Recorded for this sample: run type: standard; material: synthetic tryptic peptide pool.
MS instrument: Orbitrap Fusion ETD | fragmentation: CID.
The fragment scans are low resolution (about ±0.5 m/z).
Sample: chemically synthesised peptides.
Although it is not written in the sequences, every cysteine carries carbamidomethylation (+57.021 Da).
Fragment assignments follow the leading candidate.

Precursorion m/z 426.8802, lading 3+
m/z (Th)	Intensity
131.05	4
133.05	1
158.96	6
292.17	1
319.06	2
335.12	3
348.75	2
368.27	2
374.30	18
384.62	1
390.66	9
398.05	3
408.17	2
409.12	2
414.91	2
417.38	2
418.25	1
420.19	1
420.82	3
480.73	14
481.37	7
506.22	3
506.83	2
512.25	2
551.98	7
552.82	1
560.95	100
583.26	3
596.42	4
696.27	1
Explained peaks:
y8++	480.73
y9++ +C	560.95
y9+++	374.30
y10++ +A	596.42
y10+++	398.05
b2 +SA	158.96
a2	131.05
prec-H2O+++	420.82
Match: SACTYLASHLR
Reliability: 0.99
Also possible: none
Elemental formula: C54H87N17O17S; Theoretical neutral mass: 1277.6187 Da; Error: +0.1 ppm; Measured neutral mass: 1277.619 Da; Order taken from the database: T4-R11